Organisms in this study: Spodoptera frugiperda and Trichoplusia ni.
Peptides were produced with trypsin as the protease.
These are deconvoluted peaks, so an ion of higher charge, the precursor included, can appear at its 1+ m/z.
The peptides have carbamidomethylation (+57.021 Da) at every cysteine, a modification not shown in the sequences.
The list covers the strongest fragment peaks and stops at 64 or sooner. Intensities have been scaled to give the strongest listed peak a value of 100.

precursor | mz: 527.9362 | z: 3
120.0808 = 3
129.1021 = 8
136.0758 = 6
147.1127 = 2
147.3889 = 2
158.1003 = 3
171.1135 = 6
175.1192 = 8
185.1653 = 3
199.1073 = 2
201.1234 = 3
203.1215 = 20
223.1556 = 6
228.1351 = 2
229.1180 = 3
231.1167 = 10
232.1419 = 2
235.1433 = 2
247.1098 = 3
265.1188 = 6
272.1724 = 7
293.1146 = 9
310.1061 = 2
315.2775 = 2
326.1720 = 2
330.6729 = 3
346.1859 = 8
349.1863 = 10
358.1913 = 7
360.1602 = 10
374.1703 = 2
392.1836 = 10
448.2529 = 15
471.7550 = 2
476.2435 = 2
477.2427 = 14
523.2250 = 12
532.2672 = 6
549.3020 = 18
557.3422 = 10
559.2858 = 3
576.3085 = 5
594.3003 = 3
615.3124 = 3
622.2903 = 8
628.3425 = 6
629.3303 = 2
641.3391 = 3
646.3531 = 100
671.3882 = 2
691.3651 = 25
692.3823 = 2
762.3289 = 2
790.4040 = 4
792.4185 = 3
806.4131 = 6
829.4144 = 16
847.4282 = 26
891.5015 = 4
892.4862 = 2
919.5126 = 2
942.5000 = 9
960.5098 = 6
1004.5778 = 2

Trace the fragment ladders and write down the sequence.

The precursor, m/z 527.9362 with charge state 3+, has neutral mass 1580.787 Da.

Reading from the C-terminal end, the y series starts at water plus a proton (19.018):
y1 175.1192: +156.1014 = R
y3 349.1863: +174.0671 = a gap consistent with S + S
y4 448.2529: +99.0666 = V
y5 549.3020: +101.0491 = T
y6 646.3531: +97.0511 = P
y8 790.4040: +144.0509 = a gap that may be G + S (this step gives no order)
y9 847.4282: +57.0242 = G
y10 960.5098: +113.0816 = L/I
Step from the last y ion to MH+: 621.28 = residues left unassigned

b series (read from the N-terminus; start 1.007, a proton):
b2 231.1167: +230.1094 = a gap that may be E + T, or M + V (this step gives no order)
b3 360.1602: +129.0435 = E
b4 523.2250: +163.0648 = Y
b5 622.2903: +99.0653 = V

From these steps alone: [230.1094 Da]EYVLG[144.0509 Da]PTV[174.0671 Da]R. L = Leu or Ile.

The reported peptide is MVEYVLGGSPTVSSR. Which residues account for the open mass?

MV accounts for the 230.1094 gap (calc. 230.109).
GS accounts for the 144.0509 gap (calc. 144.053).
SS accounts for the 174.0671 gap (calc. 174.064).
Whole peptide: calculated 1580.787 Da, measured 1580.787.

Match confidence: 99%
Peak assignments: immonium Y at 136.08 | internal-LG at 171.11 | y1+ at 175.12 | internal-PT at 199.11 | internal-TV at 201.12 | a2+ at 203.12 | internal-LGG at 228.14 | internal-VE at 229.12 | b2+ at 231.12 | internal-EY-CO at 265.12 | internal-EY at 293.11 | y3+ at 349.19 | y7-H2O++ at 358.19 | b3+ at 360.16 | internal-VEY-H2O at 374.17 | internal-VEY at 392.18 | y4+ at 448.25 | y10-H2O++ at 471.76 | b4+ at 523.23 | y5-NH3+ at 532.27 | y5+ at 549.30 | a5+ at 594.30 | b5+ at 622.29 | y6-H2O+ at 628.34 | y6-NH3+ at 629.33 | y6+ at 646.35 | y8+ at 790.40 | y9-H2O+ at 829.41 | y9+ at 847.43 | y10-H2O+ at 942.50 | y10+ at 960.51